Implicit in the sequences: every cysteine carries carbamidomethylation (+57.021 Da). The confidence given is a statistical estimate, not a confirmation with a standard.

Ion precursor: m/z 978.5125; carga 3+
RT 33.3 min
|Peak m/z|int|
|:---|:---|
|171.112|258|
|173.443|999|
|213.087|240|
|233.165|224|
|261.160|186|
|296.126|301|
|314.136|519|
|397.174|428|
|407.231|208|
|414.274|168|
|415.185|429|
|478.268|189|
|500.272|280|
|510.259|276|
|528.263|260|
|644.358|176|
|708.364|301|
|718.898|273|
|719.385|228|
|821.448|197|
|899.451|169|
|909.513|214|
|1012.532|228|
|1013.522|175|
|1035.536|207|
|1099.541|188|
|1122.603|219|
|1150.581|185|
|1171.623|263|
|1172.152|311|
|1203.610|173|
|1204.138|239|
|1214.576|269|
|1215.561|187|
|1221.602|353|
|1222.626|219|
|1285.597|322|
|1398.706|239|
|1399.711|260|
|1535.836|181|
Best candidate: TPDTIVAVRPLSEGVIADYDITEAM(ox)IK
Reliability: fairly confident, 90%
Other possibilities: n/a
Elemental formula: C129H213N31O44S; Theoretical neutral mass: 2932.5103 Da; Precursor error: +1.8 ppm; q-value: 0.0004; Taxon: Fusobacterium nucleatum; Measured neutral mass: 2932.516 Da
Annotation: 171.112 = a2; 213.087 = internal-PD; 296.126 = b3-H2O; 314.136 = b3; 397.174 = b4-H2O; 407.231 = y3; 414.274 = y4-CH4SO; 415.185 = b4; 478.268 = y4; 500.272 = a5; 510.259 = b5-H2O; 528.263 = b5; 708.364 = y6; 718.898 = b14^2; 821.448 = y7; 1035.536 = y9-CH4SO; 1099.541 = y9; 1203.610 = y22^2; 1214.576 = y10; 1221.602 = y11-CH4SO; 1285.597 = y11; 1398.706 = y12; 1399.711 = y12+i; 1535.836 = b15

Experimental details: organism=Fusobacterium nucleatum subsp. nucleatum ATCC 23726. Cleaved with trypsin. Spectra were acquired by HCD fragmentation; the instrument was Orbitrap Fusion.